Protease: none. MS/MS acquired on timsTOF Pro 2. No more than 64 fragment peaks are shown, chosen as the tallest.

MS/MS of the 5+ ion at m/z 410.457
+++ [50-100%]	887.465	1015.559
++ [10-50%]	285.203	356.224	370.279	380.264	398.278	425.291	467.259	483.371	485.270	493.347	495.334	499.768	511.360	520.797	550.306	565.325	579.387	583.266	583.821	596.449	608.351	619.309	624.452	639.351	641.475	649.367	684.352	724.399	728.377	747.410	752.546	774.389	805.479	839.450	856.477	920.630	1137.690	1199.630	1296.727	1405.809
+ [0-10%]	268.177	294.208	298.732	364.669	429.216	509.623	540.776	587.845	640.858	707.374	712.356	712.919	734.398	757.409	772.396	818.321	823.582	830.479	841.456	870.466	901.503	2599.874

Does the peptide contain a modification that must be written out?
Modifications to report: none.

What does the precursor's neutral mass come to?
Neutral mass: 2047.249 Da; formula: (m/z − 1.00728) × 5.

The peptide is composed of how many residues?
It contains 17 residues.

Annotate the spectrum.
b2-NH3 at 268.177, b2 at 285.203, a3 at 370.279, b3-H2O at 380.264, b3 at 398.278, b7++ at 425.291, y4 at 467.259, a4 at 483.371, b4-H2O at 493.347, y8-NH3++ at 499.768, b4 at 511.360, a5 at 596.449, b5 at 624.452, y6-NH3 at 707.374, y12++ at 712.919, y6 at 724.399, b6 at 752.546, y7 at 887.465, b8 at 920.630, y8 at 1015.559, y11 at 1296.727

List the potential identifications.
* RKLILKPAIKYTRPTHL - 99%

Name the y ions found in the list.
y4, y6, y7, y8, y11 and y12.

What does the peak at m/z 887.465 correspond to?
The peak at m/z 887.465 is the ion y7, which here means the last 7 residues (YTRPTHL), charge 1+.

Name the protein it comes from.
Microtubule-associated protein 2 (Map2, P15146), residues 1490 to 1506.

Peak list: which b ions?
b2, b3, b4, b5, b6, b7 and b8.